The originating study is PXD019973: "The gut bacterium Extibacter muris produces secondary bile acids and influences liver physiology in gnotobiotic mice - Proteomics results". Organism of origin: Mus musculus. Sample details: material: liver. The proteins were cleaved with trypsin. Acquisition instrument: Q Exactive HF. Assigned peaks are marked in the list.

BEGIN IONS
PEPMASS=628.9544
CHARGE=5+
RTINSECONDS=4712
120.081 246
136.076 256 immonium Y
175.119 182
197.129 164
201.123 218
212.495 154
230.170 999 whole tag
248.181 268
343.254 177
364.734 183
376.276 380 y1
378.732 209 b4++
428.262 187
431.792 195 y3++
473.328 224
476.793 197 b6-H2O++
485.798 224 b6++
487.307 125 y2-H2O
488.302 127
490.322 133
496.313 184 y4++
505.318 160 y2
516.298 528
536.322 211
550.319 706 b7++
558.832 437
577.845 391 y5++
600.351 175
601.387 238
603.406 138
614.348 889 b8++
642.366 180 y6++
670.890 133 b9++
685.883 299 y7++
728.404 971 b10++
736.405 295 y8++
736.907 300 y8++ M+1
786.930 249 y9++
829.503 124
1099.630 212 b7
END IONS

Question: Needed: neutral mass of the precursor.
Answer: The calculation (m/z − 1.00728) × 5 returns 3139.736 Da.

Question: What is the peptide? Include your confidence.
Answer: [TMT6plex]-RIQEITEQLDITTSEYEK[TMT6plex]EK[TMT6plex] - firm, 99%

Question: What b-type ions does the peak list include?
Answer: b4, b6, b7, b8, b9 and b10.

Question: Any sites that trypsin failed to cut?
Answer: The missed-cleavage count is 2, with no cut after R1 and K18.

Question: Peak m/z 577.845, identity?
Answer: The signal at m/z 577.845 is annotated y5++: the last 5 residues (YEKEK), charge 2+.